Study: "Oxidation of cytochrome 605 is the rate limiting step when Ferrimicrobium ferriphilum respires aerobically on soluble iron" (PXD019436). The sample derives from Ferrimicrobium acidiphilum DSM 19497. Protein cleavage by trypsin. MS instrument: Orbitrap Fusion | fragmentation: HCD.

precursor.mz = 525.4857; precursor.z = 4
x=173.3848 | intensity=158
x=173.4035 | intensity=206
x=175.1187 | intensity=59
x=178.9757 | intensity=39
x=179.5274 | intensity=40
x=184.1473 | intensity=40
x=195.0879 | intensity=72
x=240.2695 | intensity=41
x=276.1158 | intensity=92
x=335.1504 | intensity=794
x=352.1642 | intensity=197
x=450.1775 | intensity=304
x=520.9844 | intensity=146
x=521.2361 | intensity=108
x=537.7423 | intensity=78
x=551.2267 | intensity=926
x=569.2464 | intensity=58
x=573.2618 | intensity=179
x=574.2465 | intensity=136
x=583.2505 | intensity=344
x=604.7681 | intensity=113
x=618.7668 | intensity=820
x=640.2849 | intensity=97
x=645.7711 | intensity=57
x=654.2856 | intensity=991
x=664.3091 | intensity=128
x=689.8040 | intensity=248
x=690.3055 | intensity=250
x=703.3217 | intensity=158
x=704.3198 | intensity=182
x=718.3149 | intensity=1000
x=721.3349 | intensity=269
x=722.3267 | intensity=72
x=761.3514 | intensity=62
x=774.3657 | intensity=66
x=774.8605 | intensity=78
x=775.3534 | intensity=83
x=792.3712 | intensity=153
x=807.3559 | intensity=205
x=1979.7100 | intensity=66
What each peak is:
175.1187,y1
195.0879,b2
276.1158,y4 2+
335.1504,y2
352.1642,y6-H2O 2+
450.1775,y3
520.9844,p-H2O 4+
521.2361,p-NH3 4+
551.2267,y4
574.2465,b11-H2O 2+
583.2505,b11 2+
618.7668,b12 2+
654.2856,b13 2+
664.3091,y5
689.8040,b14 2+
690.3055,b14 2+ iso1
703.3217,y6-H2O
718.3149,b15 2+
721.3349,y6
774.3657,y7-H2O
774.8605,b16 2+
792.3712,y7
807.3559,b8
Top candidate: HGPTYGGHPTC[Carbamidomethyl]AAAGLTN[Deamidated]C[Carbamidomethyl]R (confidence 99%)
Chemical formula: C86H131N29O29S2
Cleavages seen: 11 of 19
Protein match: L-lysine--8-amino-7-oxononanoate transaminase (bioK2, A0A0D8FS89)
Position in protein: 288-307
Taxon: Ferrimicrobium acidiphilum